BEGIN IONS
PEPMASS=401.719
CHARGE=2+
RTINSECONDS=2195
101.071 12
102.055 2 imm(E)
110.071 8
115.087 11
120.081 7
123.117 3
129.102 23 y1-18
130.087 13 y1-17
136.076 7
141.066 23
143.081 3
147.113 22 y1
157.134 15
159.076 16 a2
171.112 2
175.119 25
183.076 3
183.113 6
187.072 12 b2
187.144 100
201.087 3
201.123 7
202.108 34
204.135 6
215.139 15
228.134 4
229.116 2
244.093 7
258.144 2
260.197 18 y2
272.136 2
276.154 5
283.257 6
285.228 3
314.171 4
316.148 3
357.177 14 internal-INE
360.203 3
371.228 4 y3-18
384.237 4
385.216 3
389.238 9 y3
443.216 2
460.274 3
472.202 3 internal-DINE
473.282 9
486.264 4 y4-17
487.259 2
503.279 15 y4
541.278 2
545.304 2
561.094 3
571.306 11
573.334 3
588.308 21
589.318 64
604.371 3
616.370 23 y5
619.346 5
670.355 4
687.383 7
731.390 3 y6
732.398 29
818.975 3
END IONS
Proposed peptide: ADINELK
Posterior probability: 99%
Modifications: none; Monoisotopic mass: 801.4232 Da; Matched intensity: 26%; Bonds covered: 6 of 6; Precursor neutral mass: 801.423 Da; Stretches of unproven order: none

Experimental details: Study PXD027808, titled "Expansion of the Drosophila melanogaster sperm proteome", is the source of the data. Taxon: Drosophila melanogaster. Sample details: strain: w1118; material: sperm from seminal vesicles; time: 7 days old; medium: cornmeal medium. For digestion, trypsin was used. Run on Q Exactive.